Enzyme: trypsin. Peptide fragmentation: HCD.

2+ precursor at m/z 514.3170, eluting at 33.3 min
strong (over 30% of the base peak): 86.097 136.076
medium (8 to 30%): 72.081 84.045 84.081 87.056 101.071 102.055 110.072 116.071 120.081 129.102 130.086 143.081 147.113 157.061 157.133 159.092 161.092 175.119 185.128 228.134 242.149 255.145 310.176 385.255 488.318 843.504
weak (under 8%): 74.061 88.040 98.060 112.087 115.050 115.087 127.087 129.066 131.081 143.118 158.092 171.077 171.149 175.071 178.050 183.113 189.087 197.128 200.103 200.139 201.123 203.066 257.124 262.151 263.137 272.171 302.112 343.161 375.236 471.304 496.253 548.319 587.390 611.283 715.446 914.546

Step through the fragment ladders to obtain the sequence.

The uncharged mass of the precursor at m/z 514.3170 (2+) is 1026.619 Da.

y series (read from the C-terminus; start 19.018, water plus a proton):
y1 175.119: +156.101 = R
y2 262.151: +87.032 = S
y3 375.236: +113.085 = L/I
y4 488.318: +113.082 = L/I
y5 587.390: +99.072 = V
y6 715.446: +128.056 = Q
y 843.504: +128.058 = a mass that would fit Q, or A + G
y 914.546: +71.042 = A
The whole peptide (MH+) lies 113.08 above the last y ion, matching L/I

In the b series, reading runs from the N-terminus and begins at a proton (1.007):
b2 185.128: +184.121 = a mass that would fit A + L/I
b3 242.149: +57.021 = G

Between the cleavages of b 242.149 and y 715.446, by the precursor mass: 71.04 = A

The peptide in the match is LAGAQVLLSR, at 1026.619 Da by calculation. The masses do not tell L from I, so that choice is not read from the ladders.

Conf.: 99%
Marked peaks:
mz,ion
86.097,imm. L/I
72.081,imm. V
175.119,y1
157.133,a2
101.071,imm. Q
843.504,y8
84.045,imm. Q-NH3
185.128,b2
242.149,b3
488.318,y4
587.390,y5
715.446,y6
158.092,y1-NH3
112.087,imm. R-NH3
914.546,y9
375.236,y3
200.103,int(AGA)
257.124,int(GAQ)
262.151,y2